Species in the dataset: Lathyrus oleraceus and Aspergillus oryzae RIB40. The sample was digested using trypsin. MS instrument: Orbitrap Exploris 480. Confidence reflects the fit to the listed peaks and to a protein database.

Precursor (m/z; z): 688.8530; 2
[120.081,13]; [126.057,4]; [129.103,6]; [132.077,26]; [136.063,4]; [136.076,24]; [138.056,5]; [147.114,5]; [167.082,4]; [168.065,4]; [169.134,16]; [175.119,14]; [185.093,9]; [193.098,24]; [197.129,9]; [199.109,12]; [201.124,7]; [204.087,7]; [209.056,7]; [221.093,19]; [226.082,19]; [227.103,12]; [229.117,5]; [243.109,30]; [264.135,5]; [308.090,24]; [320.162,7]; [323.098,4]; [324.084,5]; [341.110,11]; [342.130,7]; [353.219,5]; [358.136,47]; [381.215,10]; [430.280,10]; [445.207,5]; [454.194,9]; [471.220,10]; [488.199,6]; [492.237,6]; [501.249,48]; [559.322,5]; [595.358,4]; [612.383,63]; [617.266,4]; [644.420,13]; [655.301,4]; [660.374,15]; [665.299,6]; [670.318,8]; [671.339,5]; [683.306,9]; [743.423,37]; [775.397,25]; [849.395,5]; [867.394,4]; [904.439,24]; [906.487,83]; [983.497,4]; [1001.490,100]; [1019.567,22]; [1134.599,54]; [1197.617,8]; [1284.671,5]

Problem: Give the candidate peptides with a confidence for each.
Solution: NQDIYMPLGGLR
Posterior probability: 0.99

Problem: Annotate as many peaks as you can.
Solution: 175.12 y1 | 612.38 y6 | 743.42 y7 | 906.49 y8 | 1019.57 y9 | 1134.60 y10 | 243.11 b2 | 358.14 b3 | 471.22 b4 | 595.36 y6-NH3 | 226.08 b2-NH3 | 341.11 b3-NH3 | 454.19 b4-NH3 | 201.12 internal DI-CO | 229.12 internal DI | 136.08 imm. Y

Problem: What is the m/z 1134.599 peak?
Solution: m/z 1134.599: y10, the last 10 residues (DIYMPLGGLR), charge 1+.

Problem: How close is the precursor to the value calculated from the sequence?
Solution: The calculated m/z is 688.8532, so the error is -0.3 ppm.

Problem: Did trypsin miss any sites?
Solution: None were missed.

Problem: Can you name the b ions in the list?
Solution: b2, b3 and b4.